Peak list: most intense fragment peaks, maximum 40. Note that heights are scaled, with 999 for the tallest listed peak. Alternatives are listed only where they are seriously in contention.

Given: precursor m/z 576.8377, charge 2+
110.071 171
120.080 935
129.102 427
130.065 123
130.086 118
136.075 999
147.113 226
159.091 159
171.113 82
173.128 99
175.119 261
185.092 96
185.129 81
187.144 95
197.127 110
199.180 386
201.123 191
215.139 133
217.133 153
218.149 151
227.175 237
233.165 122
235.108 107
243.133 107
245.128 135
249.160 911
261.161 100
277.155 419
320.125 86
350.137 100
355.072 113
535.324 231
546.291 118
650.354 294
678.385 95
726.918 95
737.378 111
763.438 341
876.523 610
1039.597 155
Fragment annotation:
120.080  immonium F
129.102  y1-18
130.086  y1-17
136.075  immonium Y
147.113  y1
171.113  int GL
185.129  int LA
199.180  int LI-28
201.123  y2-17
218.149  y2
227.175  int LI
249.160  a2
277.155  b2
320.125  int DFG
535.324  y5
650.354  y6
763.438  y7
876.523  y8
1039.597  y9
Candidate: LYLIDFGLAK, tentative / LYIIDFGLAK, tentative
The sequence fits with Ile and with Leu.
Neutral mass: 1151.661 Da

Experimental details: Experimental condition: organism: Meandrina meandrites; material: coral nubbin (tissue with skeleton). Enzymatic digestion was performed using trypsin. Mass spectrometer used: Orbitrap Fusion Lumos.